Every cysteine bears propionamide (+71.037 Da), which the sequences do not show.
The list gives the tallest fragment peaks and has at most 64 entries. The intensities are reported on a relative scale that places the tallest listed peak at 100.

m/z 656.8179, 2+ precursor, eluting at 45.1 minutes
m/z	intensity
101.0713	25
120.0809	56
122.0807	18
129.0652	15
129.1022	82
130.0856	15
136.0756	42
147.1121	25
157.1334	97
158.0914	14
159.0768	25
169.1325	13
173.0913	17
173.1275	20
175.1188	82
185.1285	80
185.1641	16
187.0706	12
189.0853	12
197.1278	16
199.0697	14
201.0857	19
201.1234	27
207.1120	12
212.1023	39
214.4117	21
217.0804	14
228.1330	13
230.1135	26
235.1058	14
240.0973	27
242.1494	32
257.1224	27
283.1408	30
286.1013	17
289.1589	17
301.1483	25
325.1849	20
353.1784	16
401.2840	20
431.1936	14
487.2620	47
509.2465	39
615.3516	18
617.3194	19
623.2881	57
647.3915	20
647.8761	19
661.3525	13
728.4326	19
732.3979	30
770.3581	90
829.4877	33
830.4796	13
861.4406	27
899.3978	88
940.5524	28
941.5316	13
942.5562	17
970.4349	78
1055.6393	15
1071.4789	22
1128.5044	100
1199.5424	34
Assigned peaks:
175.1188  y1
289.1589  y2
509.2465  y4
623.2881  y5
770.3581  y6
899.3978  y7
970.4349  y8
1071.4789  y9
1128.5044  y10
1199.5424  y11
185.1285  b2
242.1494  b3
158.0914  y1-NH3
325.1849  b4-H2O
157.1334  a2
101.0713  int(AG-CO)
129.0652  int(AG)
159.0768  int(GT)
173.0913  int(TA)
201.0857  int(AE)
212.1023  int(AGT-H2O)
230.1135  int(AGT)
301.1483  int(AGTA)
120.0809  imm F
136.0756  imm Y
Interpretation: IAGTAEFNGYNR
Certainty: 99%
Modifications: none
Chemical formula: C57H85N17O19
Calculated mass: 1311.6208 Da
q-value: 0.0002
Order not fixed by the main ion series: G9-Y10

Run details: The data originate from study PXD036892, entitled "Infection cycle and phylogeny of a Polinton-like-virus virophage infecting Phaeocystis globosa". Sample details: method: Q Exactive HF. Digest: trypsin. Fragment ions were generated by HCD.